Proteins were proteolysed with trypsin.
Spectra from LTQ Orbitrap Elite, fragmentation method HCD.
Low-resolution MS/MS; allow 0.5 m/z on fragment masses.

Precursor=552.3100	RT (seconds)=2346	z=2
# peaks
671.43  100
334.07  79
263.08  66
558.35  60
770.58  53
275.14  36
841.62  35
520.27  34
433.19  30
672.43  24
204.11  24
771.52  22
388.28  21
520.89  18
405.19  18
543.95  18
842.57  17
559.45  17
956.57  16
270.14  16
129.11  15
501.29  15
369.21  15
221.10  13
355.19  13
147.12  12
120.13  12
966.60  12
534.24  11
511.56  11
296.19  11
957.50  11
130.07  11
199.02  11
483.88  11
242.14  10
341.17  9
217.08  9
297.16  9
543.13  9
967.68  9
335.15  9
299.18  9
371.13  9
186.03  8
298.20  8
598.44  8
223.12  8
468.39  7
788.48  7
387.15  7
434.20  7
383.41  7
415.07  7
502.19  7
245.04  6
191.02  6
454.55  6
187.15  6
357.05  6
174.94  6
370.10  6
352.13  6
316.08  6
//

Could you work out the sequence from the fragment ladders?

Given a precursor m/z of 552.3100 and a charge of 2+, the neutral mass equals 1102.605 Da.

The y ions, taken from the C-terminus, build up from water plus a proton (19.018):
y1 147.12: +128.10 = K/Q
y2 204.11: +56.99 = G
y3 275.14: +71.03 = A
y4 388.28: +113.14 = L/I
y5 501.29: +113.01 = L/I
y6 558.35: +57.06 = G
y7 671.43: +113.08 = L/I
y8 770.58: +99.15 = V
y9 841.62: +71.04 = A
y10 956.57: +114.95 = D
Last y ion to whole peptide (MH+): 147.04 = a gap consistent with F, or M(+15.99)

b ions read from the N-terminal end; the starting point is a proton (1.007):
b2 263.08: +262.07 = possibly D + F, or D + M(+15.99), or M + M, or V + Y
b3 334.07: +70.99 = A
b4 433.19: +99.12 = V

These singly charged ions give only part of the sequence: [147.04 Da]DAVLGLLAG(K/Q). Leu and Ile weigh the same, so both are written L.

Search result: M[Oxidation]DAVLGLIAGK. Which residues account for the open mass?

147.04: M[Oxidation], 147.035 by calculation
The whole peptide comes to 1102.606 Da, against 1102.605 measured.

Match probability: 99%
Fragment matches: [(120.13, "a1"), (129.11, "y1-H2O"), (147.12, "y1"), (186.03, "y2-H2O"), (204.11, "y2"), (245.04, "b2-H2O"), (263.08, "b2"), (275.14, "y3"), (316.08, "b3-H2O"), (334.07, "b3"), (388.28, "y4"), (405.19, "a4"), (415.07, "b4-H2O"), (433.19, "b4"), (434.20, "b4 isotope"), (501.29, "y5"), (502.19, "y5 isotope"), (558.35, "y6"), (559.45, "y6 isotope"), (671.43, "y7"), (672.43, "y7 isotope"), (770.58, "y8"), (771.52, "y8 isotope"), (841.62, "y9"), (842.57, "y9 isotope"), (956.57, "y10")]